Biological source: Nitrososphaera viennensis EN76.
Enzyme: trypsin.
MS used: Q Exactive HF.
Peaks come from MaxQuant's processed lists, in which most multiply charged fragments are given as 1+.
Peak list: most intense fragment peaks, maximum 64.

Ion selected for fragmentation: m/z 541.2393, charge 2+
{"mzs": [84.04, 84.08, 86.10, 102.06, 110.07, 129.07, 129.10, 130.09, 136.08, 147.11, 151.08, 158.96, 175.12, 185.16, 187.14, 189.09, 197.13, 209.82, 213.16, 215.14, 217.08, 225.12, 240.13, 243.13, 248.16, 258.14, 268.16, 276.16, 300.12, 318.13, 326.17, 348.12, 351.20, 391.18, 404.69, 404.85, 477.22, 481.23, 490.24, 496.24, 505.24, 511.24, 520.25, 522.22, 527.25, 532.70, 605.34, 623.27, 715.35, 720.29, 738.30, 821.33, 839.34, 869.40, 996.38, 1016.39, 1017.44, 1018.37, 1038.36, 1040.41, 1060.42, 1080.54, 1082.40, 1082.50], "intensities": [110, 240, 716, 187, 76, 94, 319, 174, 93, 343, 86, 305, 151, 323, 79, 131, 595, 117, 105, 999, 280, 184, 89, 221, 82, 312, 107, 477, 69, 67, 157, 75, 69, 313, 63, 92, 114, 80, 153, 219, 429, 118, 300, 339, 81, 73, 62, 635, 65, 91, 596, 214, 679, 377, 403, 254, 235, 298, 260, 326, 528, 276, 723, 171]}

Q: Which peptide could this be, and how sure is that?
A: ELTDTMDEK
Est. probability: 0.99

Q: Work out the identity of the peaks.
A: {"imm. E-H2O": 84.04, "imm. K-NH3": 84.08, "imm. L/I": 86.10, "a(1)": 102.06, "y(1)-H2O": 129.10, "y(1)-NH3": 130.09, "y(1)": 147.11, "internal TD-CO": 189.09, "a(2)": 215.14, "internal TD": 217.08, "b(2)-H2O": 225.12, "b(2)": 243.13, "y(2)-H2O": 258.14, "y(2)": 276.16, "internal TDT-H2O": 300.12, "internal TDT": 318.13, "b(3)-H2O": 326.17, "internal DTM": 348.12, "y(3)": 391.18, "y(4)": 522.22, "y(5)": 623.27, "y(6)-H2O": 720.29, "y(6)": 738.30, "y(7)-H2O": 821.33, "y(7)": 839.34}

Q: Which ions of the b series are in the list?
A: b2.

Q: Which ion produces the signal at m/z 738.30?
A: Peak at m/z 738.30, assigned y(6): the last 6 residues (DTMDEK), charge 1+.

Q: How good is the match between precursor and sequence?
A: The theoretical value, m/z 541.2395, yields a relative error of -0.4 ppm.

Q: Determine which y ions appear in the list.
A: y1, y2, y3, y4, y5, y6 and y7.